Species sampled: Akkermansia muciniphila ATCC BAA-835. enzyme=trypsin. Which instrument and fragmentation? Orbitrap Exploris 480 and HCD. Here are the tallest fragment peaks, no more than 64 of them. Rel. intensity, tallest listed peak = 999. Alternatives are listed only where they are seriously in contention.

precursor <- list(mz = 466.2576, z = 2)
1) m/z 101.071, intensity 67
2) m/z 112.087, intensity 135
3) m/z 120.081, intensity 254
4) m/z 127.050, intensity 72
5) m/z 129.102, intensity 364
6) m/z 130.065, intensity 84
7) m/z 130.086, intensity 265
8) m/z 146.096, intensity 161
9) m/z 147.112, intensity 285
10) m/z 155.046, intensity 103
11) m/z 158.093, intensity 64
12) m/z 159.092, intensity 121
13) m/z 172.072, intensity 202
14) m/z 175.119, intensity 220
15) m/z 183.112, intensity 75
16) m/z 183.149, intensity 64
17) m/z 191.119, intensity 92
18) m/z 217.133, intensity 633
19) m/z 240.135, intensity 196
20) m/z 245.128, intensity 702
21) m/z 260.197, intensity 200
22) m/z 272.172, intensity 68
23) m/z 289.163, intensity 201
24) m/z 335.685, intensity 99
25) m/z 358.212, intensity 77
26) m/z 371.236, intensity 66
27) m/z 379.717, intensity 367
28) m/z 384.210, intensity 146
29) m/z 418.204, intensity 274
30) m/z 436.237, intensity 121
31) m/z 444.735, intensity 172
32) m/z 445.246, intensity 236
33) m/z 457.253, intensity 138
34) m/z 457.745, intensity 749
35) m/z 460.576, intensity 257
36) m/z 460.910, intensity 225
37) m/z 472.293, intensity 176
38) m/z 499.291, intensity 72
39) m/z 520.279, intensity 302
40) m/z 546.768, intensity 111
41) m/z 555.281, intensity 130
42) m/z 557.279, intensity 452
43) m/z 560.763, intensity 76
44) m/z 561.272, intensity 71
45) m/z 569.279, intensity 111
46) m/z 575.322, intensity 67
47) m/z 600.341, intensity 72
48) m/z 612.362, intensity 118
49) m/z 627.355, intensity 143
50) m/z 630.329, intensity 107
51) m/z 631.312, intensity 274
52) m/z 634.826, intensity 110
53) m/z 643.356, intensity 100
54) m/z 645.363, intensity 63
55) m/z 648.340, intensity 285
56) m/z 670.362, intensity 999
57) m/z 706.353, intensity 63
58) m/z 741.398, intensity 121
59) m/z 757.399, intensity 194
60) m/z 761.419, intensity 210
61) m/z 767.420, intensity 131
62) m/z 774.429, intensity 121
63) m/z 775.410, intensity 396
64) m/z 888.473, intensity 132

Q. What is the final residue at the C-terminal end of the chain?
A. Arginine, symbol R.

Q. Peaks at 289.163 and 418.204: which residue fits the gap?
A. A difference of 129.041 is observed; it matches glutamate (E), residue mass 129.043.

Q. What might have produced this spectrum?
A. {"(+26.02)-FAIREGGR": "85%"}

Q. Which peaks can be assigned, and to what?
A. 175.119 [y1], 289.163 [y3], 418.204 [y4], 379.717 [y7++], 245.128 [b2], 358.212 [b3], 643.356 [b5], 757.399 [b7], 158.093 [y1-NH3], 557.279 [y5-NH3], 670.362 [y6-NH3], 335.685 [y6-NH3++], 741.398 [y7-NH3], 146.096 [a1], 217.133 [a2], 457.253 [precursor-H2O++], 457.745 [precursor-NH3++], 112.087 [imm R-NH3], 120.081 [imm F]